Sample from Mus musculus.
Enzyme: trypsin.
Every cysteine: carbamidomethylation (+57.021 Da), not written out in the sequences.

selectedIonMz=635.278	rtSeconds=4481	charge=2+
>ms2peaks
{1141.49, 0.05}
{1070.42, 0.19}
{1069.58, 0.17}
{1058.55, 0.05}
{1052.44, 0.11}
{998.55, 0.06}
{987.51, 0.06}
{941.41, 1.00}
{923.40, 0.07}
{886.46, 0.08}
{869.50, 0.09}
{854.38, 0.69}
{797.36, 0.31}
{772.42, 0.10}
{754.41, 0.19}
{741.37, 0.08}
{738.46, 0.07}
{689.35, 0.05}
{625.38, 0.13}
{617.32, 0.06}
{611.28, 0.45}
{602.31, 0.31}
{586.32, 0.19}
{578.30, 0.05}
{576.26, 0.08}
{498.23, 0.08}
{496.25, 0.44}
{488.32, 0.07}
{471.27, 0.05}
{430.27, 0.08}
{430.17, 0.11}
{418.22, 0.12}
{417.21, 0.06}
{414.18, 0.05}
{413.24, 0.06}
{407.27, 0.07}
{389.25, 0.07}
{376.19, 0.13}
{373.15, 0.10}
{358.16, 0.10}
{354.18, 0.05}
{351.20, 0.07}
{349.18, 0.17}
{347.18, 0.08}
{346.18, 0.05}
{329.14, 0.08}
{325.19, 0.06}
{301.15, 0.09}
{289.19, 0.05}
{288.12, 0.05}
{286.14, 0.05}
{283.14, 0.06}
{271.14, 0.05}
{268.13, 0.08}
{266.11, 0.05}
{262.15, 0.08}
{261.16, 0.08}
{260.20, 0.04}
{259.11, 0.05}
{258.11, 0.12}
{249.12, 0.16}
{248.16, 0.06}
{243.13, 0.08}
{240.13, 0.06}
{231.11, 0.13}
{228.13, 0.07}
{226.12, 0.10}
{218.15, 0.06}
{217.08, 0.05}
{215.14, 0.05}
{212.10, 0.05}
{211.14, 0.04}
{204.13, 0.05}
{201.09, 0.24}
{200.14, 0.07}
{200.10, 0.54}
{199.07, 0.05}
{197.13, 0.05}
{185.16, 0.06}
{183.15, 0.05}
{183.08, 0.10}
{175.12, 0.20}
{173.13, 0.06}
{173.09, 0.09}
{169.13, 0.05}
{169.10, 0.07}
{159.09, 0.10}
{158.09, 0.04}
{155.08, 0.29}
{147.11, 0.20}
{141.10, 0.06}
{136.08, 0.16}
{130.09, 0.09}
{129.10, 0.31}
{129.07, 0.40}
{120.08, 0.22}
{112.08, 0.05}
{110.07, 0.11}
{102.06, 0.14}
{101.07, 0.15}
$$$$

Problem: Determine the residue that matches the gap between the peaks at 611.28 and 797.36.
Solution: Difference 186.08, in line with tryptophan (W) (residue mass 186.08).

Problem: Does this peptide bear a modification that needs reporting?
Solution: No, none.

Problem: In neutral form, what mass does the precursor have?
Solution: Taking the proton mass 1.00728 off the m/z and then multiplying by 2 gives 1268.541 Da.

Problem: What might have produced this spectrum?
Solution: AGAESGWDFSSR
Assignment confidence: 0.99

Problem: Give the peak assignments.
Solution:
- 941.41: y8
- 854.38: y7
- 200.10: b3
- 611.28: y5
- 496.25: y4
- 129.07: b2
- 797.36: y6
- 201.09: int(AE)
- 120.08: immonium F
- 175.12: y1
- 349.18: y3
- 101.07: a2
- 102.06: immonium E
- 258.11: int(GAE)
- 1052.44: y9-H2O
- 159.09: immonium W
- 183.08: int(AE-H2O)
- 301.15: a4
- 173.09: int(AE-CO)
- 262.15: y2
- 329.14: b4
- 923.40: y8-H2O
- 288.12: int(AES)
- 1141.49: y10
- 199.07: int(ES-H2O)
- 217.08: int(ES)
- 158.09: y1-NH3